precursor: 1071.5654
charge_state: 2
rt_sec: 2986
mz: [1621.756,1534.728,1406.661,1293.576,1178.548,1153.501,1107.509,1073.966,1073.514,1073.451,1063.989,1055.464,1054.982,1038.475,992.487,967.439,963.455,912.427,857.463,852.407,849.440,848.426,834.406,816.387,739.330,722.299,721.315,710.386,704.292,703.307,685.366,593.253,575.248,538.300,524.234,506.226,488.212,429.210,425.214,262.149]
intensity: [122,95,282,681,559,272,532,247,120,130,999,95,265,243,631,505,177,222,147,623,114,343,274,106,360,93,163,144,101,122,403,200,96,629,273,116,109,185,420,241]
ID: SQNVPIAGVILSGTTQNADTR (low, 60%); another sequence or form (low, 40%)
Measured neutral mass: 2141.116 Da
Ion assignments: b4 = 429.21, b7 = 710.39, b9-NH3 = 849.44, y17^2 = 857.46, y9 = 963.46

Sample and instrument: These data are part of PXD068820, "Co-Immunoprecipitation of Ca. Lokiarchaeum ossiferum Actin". Organism(s): Candidatus Lokiarchaeum ossiferum. Sample conditions: material: formaldehyde-crosslinked cell lysate; treatment: IgG beads (control); extract: immunoprecipitation, on-bead digest. The sample was digested using trypsin. Spectra from timsTOF HT.